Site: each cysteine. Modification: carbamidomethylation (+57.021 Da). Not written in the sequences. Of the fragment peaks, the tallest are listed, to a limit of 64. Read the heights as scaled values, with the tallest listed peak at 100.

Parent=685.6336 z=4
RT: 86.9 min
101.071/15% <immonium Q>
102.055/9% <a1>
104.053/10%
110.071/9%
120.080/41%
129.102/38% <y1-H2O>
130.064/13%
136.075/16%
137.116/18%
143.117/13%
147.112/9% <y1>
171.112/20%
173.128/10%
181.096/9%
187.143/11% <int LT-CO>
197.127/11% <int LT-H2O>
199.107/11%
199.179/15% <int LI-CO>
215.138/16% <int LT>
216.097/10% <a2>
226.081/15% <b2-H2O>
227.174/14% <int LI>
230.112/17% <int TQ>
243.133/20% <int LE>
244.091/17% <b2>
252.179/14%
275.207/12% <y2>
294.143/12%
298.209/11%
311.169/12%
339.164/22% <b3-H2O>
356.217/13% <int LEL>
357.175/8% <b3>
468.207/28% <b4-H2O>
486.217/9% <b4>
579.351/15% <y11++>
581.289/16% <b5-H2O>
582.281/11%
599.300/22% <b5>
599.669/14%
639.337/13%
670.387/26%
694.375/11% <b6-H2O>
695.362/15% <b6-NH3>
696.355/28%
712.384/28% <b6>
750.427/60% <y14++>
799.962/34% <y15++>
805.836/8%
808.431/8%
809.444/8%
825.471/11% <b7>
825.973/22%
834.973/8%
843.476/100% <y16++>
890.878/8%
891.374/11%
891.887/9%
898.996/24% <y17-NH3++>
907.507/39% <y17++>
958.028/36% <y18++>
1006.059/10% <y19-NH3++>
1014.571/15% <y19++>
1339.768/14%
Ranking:
#1 ENLELILTQSVENVGVRGDLVSVKK (99%)
Mods: none
Formula: C119H207N33O40
Theoretical neutral mass: 2738.5178 Da
Protein match: Large ribosomal subunit protein bL9m (MRPL9, Q9BYD2)
Protein's organism: Homo sapiens
Order not fixed by the main ion series: E1-N2, E12-V14, G15-V23

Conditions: The sample comes from Homo sapiens. The peptides come from proteins digested with trypsin. Fragmentation was done with HCD.